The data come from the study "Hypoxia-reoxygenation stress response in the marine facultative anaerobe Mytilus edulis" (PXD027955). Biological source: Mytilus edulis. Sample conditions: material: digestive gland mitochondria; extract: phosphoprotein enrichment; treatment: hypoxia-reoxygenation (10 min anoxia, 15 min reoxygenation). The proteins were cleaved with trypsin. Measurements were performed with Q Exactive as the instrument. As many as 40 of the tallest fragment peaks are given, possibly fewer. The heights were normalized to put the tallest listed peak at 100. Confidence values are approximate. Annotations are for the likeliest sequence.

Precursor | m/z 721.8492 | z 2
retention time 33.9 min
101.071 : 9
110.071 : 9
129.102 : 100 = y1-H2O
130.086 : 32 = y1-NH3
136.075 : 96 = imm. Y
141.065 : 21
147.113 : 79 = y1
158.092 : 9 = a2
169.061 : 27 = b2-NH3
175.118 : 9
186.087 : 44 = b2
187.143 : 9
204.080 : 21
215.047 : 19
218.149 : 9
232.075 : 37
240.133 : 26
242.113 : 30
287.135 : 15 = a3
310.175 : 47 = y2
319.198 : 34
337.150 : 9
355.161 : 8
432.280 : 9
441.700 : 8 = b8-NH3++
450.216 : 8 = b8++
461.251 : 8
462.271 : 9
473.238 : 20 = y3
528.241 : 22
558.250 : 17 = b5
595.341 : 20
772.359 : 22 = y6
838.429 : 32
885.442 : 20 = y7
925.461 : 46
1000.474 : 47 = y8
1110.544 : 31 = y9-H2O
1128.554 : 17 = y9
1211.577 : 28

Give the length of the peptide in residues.
Residue count: 12.

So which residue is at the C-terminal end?
Lysine, written K.

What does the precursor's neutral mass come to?
Applying (m/z − 1.00728) × 2 yields 1441.684 Da.

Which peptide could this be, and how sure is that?
ANEKDINNAYYK (prob. 0.99)
Likely also present: AC[Carbamidomethyl]TGQSGGEYITAK (2+), giving y2 218.149, b2 232.075, y3 319.198, y4 432.280, y5 595.341, y8 838.429, y9 925.461